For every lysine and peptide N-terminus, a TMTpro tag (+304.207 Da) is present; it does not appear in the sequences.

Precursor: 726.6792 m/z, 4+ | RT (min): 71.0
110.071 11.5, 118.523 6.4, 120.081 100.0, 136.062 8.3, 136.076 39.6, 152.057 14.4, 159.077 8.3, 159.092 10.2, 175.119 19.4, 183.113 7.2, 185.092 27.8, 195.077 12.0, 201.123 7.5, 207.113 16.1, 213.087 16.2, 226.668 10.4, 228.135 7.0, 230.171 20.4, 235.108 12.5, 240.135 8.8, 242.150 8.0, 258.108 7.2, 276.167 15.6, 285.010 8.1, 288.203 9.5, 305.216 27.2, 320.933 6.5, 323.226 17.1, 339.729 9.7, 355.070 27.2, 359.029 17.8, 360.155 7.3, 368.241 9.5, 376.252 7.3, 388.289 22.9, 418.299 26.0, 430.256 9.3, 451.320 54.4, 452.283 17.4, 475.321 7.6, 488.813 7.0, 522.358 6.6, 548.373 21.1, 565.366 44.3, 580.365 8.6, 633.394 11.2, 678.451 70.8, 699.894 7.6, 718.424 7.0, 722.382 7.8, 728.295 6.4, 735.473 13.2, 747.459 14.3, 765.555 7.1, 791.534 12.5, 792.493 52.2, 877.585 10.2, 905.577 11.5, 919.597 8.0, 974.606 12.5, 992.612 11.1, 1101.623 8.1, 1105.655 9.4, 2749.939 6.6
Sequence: FLILQGEVEQIAMM(+15.99)KPK, 0.50; alternatively FLILQGEVEQIAM(+15.99)MKPK, 0.45
From protein: Structural maintenance of chromosomes protein 4 (SMC4, Q9NTJ3) | Location: 225-241
Assigned peaks for the leading candidate: 451.320 [y1] | 548.373 [y2] | 452.283 [b1] | 565.366 [b2] | 678.451 [b3] | 791.534 [b4] | 919.597 [b5] | 1105.655 [b7] | 120.081 [immonium F] | 305.216 [intact tag]

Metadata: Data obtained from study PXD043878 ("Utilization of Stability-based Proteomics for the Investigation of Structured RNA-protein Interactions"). Source organism: Homo sapiens. Recorded for this sample: strain: LNCaP; material: nuclear lysate. Protease for the digest: trypsin. Instrument: Orbitrap Exploris 480 (fragmentation by HCD).